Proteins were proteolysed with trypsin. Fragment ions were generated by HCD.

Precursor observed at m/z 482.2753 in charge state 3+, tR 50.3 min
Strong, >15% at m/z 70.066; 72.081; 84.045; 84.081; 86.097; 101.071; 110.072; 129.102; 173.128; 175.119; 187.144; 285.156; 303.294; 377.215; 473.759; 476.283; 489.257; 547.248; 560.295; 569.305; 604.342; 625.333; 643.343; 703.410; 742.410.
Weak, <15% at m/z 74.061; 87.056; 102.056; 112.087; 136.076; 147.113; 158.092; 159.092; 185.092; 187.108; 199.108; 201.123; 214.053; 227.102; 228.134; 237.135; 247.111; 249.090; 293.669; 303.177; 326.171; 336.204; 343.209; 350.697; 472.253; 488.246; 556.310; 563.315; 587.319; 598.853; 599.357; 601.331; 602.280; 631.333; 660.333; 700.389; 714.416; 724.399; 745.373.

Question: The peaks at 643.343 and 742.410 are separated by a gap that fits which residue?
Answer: Taking the difference yields 99.067, in agreement with valine (V), residue mass 99.068.

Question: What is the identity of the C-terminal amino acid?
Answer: Arginine [R].

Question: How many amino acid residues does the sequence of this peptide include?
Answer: 14 residues.

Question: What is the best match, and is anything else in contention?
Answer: KPGSSVSVVQVTTR
Est. probability: 0.99

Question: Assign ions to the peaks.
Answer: 70.066: imm(P) | 72.081: imm(V) | 74.061: imm(T) | 84.045: imm(Q-NH3) | 84.081: imm(K-NH3) | 101.071: imm(Q) | 112.087: imm(R-NH3) | 158.092: y1-NH3 | 175.119: y1 | 293.669: y5-H2O++ | 377.215: y3 | 476.283: y4 | 556.310: b6 | 587.319: y5-NH3 | 601.331: y12-H2O++ | 604.342: y5 | 625.333: b7-H2O | 643.343: b7 | 703.410: y6 | 714.416: a8 | 724.399: b8-H2O | 742.410: b8

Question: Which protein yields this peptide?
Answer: RE1-silencing transcription factor (Rest, Q8VIG1), residues 474 to 487.

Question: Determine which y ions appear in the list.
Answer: y1, y3, y4, y5 and y6.

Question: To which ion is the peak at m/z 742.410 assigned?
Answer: The ion observed at m/z 742.410 is b8. It represents the first 8 residues (KPGSSVSV), charge 1+.

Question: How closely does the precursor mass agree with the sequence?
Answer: The theoretical value, m/z 482.2755, yields a relative error of -0.3 ppm.